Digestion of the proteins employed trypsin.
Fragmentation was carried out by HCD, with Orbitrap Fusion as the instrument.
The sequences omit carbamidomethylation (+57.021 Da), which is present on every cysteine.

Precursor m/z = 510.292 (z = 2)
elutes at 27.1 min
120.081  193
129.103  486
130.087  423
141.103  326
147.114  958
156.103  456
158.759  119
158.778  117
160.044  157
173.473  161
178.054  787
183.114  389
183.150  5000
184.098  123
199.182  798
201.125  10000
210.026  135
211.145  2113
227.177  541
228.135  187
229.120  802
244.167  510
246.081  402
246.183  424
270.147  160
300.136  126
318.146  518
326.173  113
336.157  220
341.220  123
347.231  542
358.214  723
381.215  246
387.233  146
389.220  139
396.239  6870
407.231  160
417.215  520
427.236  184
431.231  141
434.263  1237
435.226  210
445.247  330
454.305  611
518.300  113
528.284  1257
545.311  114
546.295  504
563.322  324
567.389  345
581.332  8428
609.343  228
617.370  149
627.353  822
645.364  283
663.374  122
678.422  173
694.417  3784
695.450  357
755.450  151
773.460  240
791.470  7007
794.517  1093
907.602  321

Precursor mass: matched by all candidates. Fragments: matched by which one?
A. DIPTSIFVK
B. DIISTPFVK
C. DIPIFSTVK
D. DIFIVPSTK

C
The b and y ions that match come to 7 for A, 5 for B, 10 for C and 4 for D.

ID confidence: 99%
Marked peaks: imm. F 120.081; y1-H2O 129.103; y1-NH3 130.087; y1 147.114; int IP-CO 183.150; a2 201.125; int IP 211.145; b2 229.120; y2 246.183; int FST-H2O 318.146; b3 326.173; int FST 336.157; y3 347.231; int PIF 358.214; y7-H2O^2 387.233; y7^2 396.239; y4 434.263; int FSTV 435.226; int PIFS 445.247; int PIFST 546.295; y5-H2O 563.322; y5 581.332; int PIFSTV 645.364; y6 694.417; y7-H2O 773.460; y7 791.470